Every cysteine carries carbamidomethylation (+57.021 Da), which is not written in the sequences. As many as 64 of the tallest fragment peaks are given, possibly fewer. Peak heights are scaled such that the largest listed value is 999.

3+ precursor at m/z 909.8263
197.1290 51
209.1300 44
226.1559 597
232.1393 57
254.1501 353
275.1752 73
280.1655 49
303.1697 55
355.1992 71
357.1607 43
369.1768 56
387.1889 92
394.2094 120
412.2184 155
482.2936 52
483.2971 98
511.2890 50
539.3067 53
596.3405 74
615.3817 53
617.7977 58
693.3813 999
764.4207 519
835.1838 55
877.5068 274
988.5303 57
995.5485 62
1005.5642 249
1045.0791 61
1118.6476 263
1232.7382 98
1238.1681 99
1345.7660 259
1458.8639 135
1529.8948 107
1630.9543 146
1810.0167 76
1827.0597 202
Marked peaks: 232.1393 -> y2; 539.3067 -> y5; 693.3813 -> y7; 764.4207 -> y8; 877.5068 -> y9; 1005.5642 -> y10; 1118.6476 -> y11; 1345.7660 -> y13; 1458.8639 -> y14; 1529.8948 -> y15; 1630.9543 -> y16; 1827.0597 -> y18; 254.1501 -> b2; 355.1992 -> b3; 412.2184 -> b4; 511.2890 -> b5; 988.5303 -> y10-NH3; 1810.0167 -> y18-NH3; 394.2094 -> b4-H2O; 226.1559 -> a2; 483.2971 -> a5; 197.1290 -> int. PV; 357.1607 -> int. CPV; 387.1889 -> int. TGVE; 596.3405 -> int. PVTALN
Sequence: (+26.02)-NITGVETCPVTALNLLQLAPGGHLGR [0.90]
Error: +1.2 ppm
Explained intensity: 86%
Bonds covered: 16 of 25
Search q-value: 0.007
Neutral mass: 2726.457 Da
Order not fixed by the main ion series: N1-I2, E6-C8, P9-V10, N14-L15, P20-G21, G22-L24, G25-R26

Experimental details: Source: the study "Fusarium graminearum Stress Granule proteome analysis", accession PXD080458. Source organism: Fusarium graminearum. Sample details: extract: stress granule-enriched fraction. Digested with trypsin. Instrument = Q Exactive.